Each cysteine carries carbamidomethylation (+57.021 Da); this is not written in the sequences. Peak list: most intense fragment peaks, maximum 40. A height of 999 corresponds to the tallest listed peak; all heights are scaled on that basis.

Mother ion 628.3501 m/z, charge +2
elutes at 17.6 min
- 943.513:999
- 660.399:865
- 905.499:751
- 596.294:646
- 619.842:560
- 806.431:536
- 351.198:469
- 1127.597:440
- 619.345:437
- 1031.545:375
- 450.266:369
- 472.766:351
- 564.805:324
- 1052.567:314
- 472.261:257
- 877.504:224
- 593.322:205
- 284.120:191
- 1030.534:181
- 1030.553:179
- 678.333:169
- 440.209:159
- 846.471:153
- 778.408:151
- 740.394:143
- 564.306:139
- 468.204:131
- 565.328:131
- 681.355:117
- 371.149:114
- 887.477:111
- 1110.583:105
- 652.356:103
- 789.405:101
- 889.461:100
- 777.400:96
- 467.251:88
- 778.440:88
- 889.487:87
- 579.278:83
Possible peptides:
1. KPSPGEPLVFGK, almost certain
PTMs: none
Formula: C59H94N14O16
Explained intensity: 73%
Cleavages seen: 8 of 11
Measured neutral mass: 1254.686 Da
Order taken from the database: P4-G5, P7-L8, G11-K12
Labelled peaks:
284.120  PGE internal
351.198  y3
371.149  SPGE internal
450.266  y4
467.251  b5
468.204  PSPGE internal
472.261  y9^2
564.306  y11^2
593.322  PGEPLV internal
596.294  b6
619.345  parent-H2O^2
619.842  parent-H2O^2 isotope
660.399  y6
778.440  a8
789.405  b8-NH3
806.431  b8
877.504  a9
905.499  b9
943.513  y9
1030.553  y10
1052.567  b10
1127.597  y11

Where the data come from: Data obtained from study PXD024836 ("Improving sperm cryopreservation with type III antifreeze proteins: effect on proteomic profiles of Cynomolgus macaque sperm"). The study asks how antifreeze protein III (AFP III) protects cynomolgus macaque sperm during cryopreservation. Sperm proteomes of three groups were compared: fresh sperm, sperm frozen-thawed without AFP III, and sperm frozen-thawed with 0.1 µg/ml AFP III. Sample details: organism: Macaca fascicularis; material: sperm. Digestion was done with trypsin. The peptides were measured on timsTOF Pro.